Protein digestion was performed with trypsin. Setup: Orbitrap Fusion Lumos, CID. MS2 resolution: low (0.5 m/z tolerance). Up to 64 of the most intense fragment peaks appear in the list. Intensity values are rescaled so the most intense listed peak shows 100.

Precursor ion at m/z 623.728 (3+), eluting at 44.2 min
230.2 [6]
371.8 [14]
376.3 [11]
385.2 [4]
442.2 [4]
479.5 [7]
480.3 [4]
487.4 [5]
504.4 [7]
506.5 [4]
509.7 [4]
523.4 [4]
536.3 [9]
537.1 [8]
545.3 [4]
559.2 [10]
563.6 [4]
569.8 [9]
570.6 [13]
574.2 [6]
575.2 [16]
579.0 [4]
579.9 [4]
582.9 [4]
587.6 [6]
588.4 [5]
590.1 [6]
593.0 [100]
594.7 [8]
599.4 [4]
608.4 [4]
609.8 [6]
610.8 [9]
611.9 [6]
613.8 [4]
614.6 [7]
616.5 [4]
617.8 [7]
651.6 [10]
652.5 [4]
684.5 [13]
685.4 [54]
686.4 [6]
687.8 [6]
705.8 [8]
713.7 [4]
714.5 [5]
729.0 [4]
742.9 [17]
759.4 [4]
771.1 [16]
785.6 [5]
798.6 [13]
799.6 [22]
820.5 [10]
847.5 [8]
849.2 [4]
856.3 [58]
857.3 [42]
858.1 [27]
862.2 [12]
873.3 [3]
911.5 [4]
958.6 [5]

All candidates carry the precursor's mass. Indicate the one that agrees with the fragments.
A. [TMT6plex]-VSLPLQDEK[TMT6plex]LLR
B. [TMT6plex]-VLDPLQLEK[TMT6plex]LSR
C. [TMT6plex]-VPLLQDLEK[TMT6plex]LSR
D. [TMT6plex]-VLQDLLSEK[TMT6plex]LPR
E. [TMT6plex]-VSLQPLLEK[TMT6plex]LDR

Answer: D

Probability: 0.99
Annotated peaks: 593.0 = y8^2+, 685.4 = b4, 799.6 = b10^2+, 742.9 = y4 or b9^2+, 771.1 = y11^2+, 570.6 = b3, 798.6 = b5, 536.3 = y7^2+, 686.4 = b4 13C, 958.6 = y6